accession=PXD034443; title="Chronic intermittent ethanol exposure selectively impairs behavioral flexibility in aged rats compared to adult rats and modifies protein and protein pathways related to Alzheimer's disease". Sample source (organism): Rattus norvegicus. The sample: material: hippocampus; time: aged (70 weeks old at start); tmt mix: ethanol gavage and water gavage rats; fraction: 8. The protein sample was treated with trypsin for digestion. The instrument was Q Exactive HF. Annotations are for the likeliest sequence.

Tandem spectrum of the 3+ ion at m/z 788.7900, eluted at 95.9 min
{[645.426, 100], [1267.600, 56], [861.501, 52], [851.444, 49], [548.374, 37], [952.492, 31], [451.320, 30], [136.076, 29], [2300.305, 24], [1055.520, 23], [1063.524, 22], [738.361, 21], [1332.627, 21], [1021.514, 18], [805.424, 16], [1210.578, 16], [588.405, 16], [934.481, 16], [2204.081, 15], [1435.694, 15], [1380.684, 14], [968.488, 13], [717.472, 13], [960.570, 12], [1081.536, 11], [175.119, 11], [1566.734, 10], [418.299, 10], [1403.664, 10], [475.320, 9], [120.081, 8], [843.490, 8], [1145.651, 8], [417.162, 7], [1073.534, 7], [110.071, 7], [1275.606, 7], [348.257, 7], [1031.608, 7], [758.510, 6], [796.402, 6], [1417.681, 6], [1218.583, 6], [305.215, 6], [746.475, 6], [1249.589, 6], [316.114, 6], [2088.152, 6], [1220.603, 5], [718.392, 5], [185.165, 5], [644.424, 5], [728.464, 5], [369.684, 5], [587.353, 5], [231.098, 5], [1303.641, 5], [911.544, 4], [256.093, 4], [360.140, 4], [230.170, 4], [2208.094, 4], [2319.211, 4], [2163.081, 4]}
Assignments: 231.098: internal TE, 305.215: intact tag, 316.114: internal EEG, 360.140: internal TEE, 417.162: internal TEEG, 451.320: y1, 548.374: y2, 645.426: y3, 738.361: b3, 758.510: y4, 851.444: b4, 934.481: b5-H2O, 952.492: b5, 1063.524: b6-H2O, 1081.536: b6, 1210.578: b7, 1249.589: b8-H2O, 1267.600: b8, 1380.684: b9
Potential peptides: {"(tmtpro)-C(cam)C(cam)ILTEEGLLLIPPK(tmtpro)": "99%"}
Molecular formula: C94[13C]14H184N20[15N]4O29S2
Calculated monoisotopic mass: 2363.3454 Da
Share of listed intensity explained: 49%
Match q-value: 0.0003
Precursor neutral mass: 2363.348 Da
Residues the ladder does not order: C1-I3